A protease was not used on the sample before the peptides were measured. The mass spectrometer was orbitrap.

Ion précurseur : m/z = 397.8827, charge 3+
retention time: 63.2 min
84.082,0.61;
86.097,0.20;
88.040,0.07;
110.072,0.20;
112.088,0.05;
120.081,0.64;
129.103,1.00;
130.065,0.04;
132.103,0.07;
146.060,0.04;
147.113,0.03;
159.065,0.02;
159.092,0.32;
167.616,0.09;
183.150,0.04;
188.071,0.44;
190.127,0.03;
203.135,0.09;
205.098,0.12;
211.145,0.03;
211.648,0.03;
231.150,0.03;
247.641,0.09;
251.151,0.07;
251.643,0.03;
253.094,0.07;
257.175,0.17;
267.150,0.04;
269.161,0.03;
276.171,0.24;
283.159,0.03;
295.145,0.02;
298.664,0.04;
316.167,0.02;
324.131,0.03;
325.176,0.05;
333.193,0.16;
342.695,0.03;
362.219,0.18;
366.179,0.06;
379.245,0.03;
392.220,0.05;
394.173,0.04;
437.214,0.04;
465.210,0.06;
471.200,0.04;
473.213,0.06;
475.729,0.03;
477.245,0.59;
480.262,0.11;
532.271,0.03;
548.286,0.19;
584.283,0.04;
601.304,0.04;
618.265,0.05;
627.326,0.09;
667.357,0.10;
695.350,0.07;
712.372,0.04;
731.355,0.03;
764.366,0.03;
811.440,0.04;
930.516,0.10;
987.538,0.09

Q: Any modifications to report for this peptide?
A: Negative.

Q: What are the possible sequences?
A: KLHDAFFKW (0.99)

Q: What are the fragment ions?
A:
205.098	y1
333.193	y2
480.262	y3
627.326	y4
475.729	y7++
532.271	y8++
379.245	b3
190.127	b3++
247.641	b4++
283.159	b5++
712.372	b6
987.538	b8
316.167	y2-NH3
362.219	b3-NH3
477.245	b4-NH3
548.286	b5-NH3
695.350	b6-NH3
251.151	internal-LH
253.094	internal-HD
267.150	internal-FF-CO
276.171	internal-FK
295.145	internal-FF
324.131	internal-HDA
366.179	internal-LHD
437.214	internal-LHDA
471.200	internal-HDAF
84.082	imm K-NH3
86.097	imm L/I
88.040	imm D
110.072	imm H
120.081	imm F
159.092	imm W

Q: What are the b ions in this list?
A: b3, b4, b5, b6 and b8.

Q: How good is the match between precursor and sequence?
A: The expected m/z is 397.8818, making the error +2.2 ppm.

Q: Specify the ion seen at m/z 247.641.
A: m/z 247.641 is labelled b4++, which refers to the first 4 residues (KLHD), charge 2+.